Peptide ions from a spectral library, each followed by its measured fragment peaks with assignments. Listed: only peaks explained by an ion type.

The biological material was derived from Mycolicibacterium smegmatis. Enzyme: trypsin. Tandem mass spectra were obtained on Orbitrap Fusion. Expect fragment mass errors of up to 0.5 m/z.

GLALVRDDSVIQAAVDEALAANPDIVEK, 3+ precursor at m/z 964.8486
129.10 16 [y1-H2O]
143.10 12 [a2]
147.12 26 [y1]
171.08 10 [b2]
242.21 44 [b3]
258.21 24 [y2-H2O]
276.17 24 [y2]
375.25 39 [y3]
488.35 31 [y4]
513.89 17 [b10^2]
610.43 16 [b6]
634.64 51 [b12^2]
670.03 100 [b13^2]
700.40 87 [y6]
701.38 37 [y6 iso1]
705.34 24 [b14^2]
797.37 14 [y7-NH3]
814.42 68 [y7]
815.48 28 [y7 iso1]
840.49 14 [b8]
885.53 78 [y8]
886.53 50 [y8 iso1]
927.53 18 [b9]
956.50 91 [y9]
957.60 50 [y9 iso1]
998.56 19 [a10]
1008.58 9 [b10-H2O]
1026.56 99 [b10]
1027.54 54 [b10 iso1]
1069.57 36 [y10]
1070.55 19 [y10 iso1]
1139.67 66 [b11]
1140.65 68 [y11]
1141.63 22 [y11 iso1]
1239.73 8 [a12]
1267.71 27 [b12]
1268.78 13 [b12 iso1]
1269.71 15 [y12]
1338.73 9 [b13]
1339.72 9 [b13 iso1]
1384.67 9 [y13]
1409.75 12 [b14]
1410.76 11 [b14 iso1]
Match confidence: 99%

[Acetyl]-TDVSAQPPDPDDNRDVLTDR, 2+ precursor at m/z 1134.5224
158.11 3 [y1-NH3]
175.10 19 [y1]
272.13 2 [y2-H2O]
330.19 3 [a3]
358.12 7 [b3]
359.27 2 [b3 iso1]
427.18 4 [b4-H2O]
445.27 5 [b4]
498.13 6 [b5-H2O]
499.14 3 [b5-H2O iso1]
504.29 2 [y4]
516.21 2 [b5]
603.43 9 [y5]
604.36 3 [y5 iso1]
658.60 100 [y11^2]
813.08 7 [y14^2]
820.37 3 [b8-H2O]
971.65 2 [y8-NH3]
988.52 3 [y8]
1005.76 11 [y18^2]
1315.72 3 [y11]
1316.61 2 [y11 iso1]
Match confidence: 99%

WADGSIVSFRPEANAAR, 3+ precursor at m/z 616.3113
158.11 23 [y1-NH3]
159.08 61 [immonium W]
175.12 28 [y1]
229.15 6 [y2-NH3]
230.12 22 [a2]
258.17 13 [b2]
355.19 5 [b3-H2O]
485.27 6 [y5-NH3]
502.40 17 [y5]
503.30 5 [y5 iso1]
559.97 27 [y10^2]
609.49 41 [y11^2]
666.11 25 [y12^2]
728.56 19 [y7]
729.59 10 [y7 iso1]
738.18 95 [y14^2]
786.60 13 [y15-H2O^2]
795.41 78 [y15^2]
831.19 100 [y16^2]
Match confidence: 99%

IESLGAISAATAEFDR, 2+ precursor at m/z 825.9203
157.09 23 [y1-H2O]
175.15 61 [y1]
215.15 39 [a2]
243.16 81 [b2]
312.17 35 [b3-H2O]
330.17 38 [b3]
425.23 15 [b4-H2O]
437.26 14 [y3]
543.30 16 [a6]
553.27 11 [b6-H2O]
571.32 17 [b6]
637.23 9 [y5]
738.31 13 [y6]
809.38 22 [y7]
880.45 30 [y8]
967.42 100 [y9]
968.41 37 [y9 iso1]
1080.62 42 [y10]
1081.56 25 [y10 iso1]
1151.61 15 [y11]
1208.58 53 [y12]
1209.59 20 [y12 iso1]
1321.65 9 [y13]
1408.81 17 [y14]
Match confidence: 99%